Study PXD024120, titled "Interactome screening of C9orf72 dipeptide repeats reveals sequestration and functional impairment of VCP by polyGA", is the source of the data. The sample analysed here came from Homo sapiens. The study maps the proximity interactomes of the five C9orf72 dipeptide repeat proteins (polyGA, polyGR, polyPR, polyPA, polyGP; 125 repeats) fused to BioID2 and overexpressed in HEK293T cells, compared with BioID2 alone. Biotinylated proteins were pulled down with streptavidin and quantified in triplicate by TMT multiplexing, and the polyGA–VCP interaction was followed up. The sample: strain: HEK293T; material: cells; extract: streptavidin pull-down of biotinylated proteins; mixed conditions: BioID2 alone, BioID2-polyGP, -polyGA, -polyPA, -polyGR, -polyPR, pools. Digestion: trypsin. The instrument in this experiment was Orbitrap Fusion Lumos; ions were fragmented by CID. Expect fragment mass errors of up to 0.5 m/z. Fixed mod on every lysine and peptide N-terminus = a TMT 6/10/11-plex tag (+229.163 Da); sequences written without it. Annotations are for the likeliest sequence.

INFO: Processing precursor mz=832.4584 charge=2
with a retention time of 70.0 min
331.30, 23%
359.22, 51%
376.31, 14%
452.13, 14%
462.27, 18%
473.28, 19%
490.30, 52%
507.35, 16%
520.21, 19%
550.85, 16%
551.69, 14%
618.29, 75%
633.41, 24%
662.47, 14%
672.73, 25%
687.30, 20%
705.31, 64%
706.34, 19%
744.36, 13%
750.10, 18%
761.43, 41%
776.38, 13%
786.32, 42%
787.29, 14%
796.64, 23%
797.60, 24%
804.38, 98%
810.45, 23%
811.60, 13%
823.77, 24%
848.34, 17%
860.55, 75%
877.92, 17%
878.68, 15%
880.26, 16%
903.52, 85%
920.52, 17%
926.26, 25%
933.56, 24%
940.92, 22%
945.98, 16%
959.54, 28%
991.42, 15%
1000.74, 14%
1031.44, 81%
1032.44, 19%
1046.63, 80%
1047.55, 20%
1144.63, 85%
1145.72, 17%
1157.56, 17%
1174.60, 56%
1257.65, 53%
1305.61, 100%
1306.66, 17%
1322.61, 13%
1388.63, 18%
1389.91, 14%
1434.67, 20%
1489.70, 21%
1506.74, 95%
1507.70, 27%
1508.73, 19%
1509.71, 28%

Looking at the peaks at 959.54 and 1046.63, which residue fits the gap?
A difference of 87.09 is observed; it matches serine (S), residue mass 87.03.

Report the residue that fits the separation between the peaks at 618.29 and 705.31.
Spacing 87.02 -> serine (S), residue mass 87.03.

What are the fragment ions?
1305.61 is y11, 804.38 is b5, 1144.63 is b8, 903.52 is b6, 1031.44 is b7, 1046.63 is y9, 618.29 is b3, 860.55 is y7, 705.31 is b4, 1174.60 is y10, 1257.65 is b9, 490.30 is b2, 359.22 is b1, 786.32 is b5-H2O, 761.43 is y6, 959.54 is y8, 633.41 is y5, 331.30 is a1, 1489.70 is b11, 1047.55 is y9 13C, 687.30 is b4-H2O, 1032.44 is b7 13C, 706.34 is b4 13C, 520.21 is y4, 462.27 is a2, 1388.63 is b10, 1145.72 is b8 13C, 1306.66 is y11 13C, 776.38 is a5, 744.36 is y6-NH3

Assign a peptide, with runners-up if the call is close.
EMQSVVQLIMTR
How sure: 0.99

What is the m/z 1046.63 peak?
m/z 1046.63 is labelled y9, which refers to the last 9 residues (SVVQLIMTR), charge 1+.

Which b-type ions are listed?
b1, b2, b3, b4, b5, b6, b7, b8, b9, b10 and b11.

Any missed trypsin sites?
Missed sites: 0.